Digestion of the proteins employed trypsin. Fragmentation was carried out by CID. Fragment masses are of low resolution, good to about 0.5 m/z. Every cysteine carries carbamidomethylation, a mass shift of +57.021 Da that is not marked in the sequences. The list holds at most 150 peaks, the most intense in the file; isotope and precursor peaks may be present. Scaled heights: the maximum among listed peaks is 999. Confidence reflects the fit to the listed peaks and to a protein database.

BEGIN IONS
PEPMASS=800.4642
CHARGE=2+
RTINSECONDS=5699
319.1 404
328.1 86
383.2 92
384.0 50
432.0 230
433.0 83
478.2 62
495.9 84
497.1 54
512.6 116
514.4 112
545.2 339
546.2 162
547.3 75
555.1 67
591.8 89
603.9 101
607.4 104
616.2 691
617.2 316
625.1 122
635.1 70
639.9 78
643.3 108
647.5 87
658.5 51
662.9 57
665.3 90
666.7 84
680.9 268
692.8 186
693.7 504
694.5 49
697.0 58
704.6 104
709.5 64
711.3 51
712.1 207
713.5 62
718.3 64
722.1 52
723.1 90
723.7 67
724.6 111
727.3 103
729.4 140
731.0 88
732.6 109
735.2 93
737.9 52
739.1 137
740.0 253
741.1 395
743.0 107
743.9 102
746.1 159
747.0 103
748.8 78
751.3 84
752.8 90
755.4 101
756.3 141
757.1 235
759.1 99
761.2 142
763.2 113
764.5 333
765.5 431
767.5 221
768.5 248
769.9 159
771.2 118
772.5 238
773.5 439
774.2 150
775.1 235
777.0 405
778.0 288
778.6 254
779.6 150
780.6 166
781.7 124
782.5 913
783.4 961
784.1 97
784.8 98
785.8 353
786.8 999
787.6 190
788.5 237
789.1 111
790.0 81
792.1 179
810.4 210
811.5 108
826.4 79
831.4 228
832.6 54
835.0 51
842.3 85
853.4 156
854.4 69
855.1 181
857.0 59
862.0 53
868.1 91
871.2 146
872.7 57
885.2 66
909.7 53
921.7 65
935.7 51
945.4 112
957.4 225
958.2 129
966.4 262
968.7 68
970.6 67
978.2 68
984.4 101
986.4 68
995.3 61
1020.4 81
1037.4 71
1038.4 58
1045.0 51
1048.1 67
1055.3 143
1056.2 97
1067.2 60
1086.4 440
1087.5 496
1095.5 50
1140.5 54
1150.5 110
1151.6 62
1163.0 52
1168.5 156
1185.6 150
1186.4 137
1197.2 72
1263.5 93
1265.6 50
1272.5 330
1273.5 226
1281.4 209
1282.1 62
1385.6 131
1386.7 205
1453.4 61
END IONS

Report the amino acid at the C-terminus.
Lysine [K].

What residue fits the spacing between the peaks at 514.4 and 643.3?
The separation is 128.9, consistent with glutamate (E) at residue mass 129.0.

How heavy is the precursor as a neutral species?
Neutral mass = 2 × (m/z − 1.00728) = 1598.914 Da.

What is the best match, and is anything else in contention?
TILSVEDIIALIGDK (confidence 99%)

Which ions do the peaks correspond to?
319.1 is y3, 328.1 is b3, 432.0 is y4, 433.0 is y4+i, 514.4 is b5, 545.2 is y5, 546.2 is y5+i, 616.2 is y6, 617.2 is y6+i, 625.1 is b6-18, 643.3 is b6, 693.7 is y13(2+), 711.3 is y7-18, 729.4 is y7, 842.3 is y8, 871.2 is b8, 957.4 is y9, 958.2 is y9+i, 966.4 is b9-18, 984.4 is b9, 1037.4 is b10-18, 1038.4 is b10-18+i, 1086.4 is y10, 1140.5 is a11, 1150.5 is b11-18, 1151.6 is b11-18+i, 1168.5 is b11, 1185.6 is y11, 1186.4 is y11+i, 1272.5 is y12, 1273.5 is y12+i, 1385.6 is y13

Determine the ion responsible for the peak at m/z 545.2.
Assignment for m/z 545.2: y5, i.e. the last 5 residues (LIGDK), charge 1+.

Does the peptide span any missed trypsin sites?
Zero missed sites.

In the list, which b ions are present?
b3, b5, b6, b8, b9 and b11.